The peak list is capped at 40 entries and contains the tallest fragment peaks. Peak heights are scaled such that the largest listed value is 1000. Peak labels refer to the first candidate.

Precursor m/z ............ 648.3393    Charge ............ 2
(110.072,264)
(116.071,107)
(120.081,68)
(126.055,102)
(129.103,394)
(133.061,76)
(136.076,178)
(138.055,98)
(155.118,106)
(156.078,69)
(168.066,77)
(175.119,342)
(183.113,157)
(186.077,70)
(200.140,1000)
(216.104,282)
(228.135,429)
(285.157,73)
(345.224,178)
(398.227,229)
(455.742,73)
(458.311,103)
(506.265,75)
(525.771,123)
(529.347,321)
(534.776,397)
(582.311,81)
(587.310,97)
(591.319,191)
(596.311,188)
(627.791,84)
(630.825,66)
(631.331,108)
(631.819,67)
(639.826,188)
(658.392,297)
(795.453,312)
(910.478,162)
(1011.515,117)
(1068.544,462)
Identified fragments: 175.119 [y1], 345.224 [y3], 458.311 [y4], 529.347 [y5], 658.392 [y6], 795.453 [y7], 398.227 [y7^2], 910.478 [y8], 455.742 [y8^2], 1011.515 [y9], 506.265 [y9^2], 1068.544 [y10], 534.776 [y10^2], 591.319 [y11^2], 228.135 [b2], 285.157 [b3], 525.771 [y10-18^2], 582.311 [y11-18^2], 200.140 [a2], 639.826 [prec-17^2], 110.072 [H immonium]
Putative peptide: NLGTDHEAIAVR - 99%
Theoretical neutral mass: 1294.6630 Da | Explained intensity: 69% | Bond coverage: 10 of 11 | From protein: Uncharacterized protein (HERILL_LOCUS6153, A0A7R8ULQ6) | Position in protein: 60-71 | Taxon: Hermetia illucens | Residues whose order the peaks leave open: A10-V11

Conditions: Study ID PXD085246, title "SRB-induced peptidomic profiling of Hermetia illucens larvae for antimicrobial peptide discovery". Derived from Hermetia illucens. Sample details: material: whole larvae; time: fifth-instar larvae, 24 h after challenge; treatment: untreated control; extract: 8 M urea lysate, ultrafiltration filtrate (peptides). Which protease was used? None; the peptides were measured undigested. The instrument in this experiment was Q Exactive HF-X; ions were fragmented by HCD.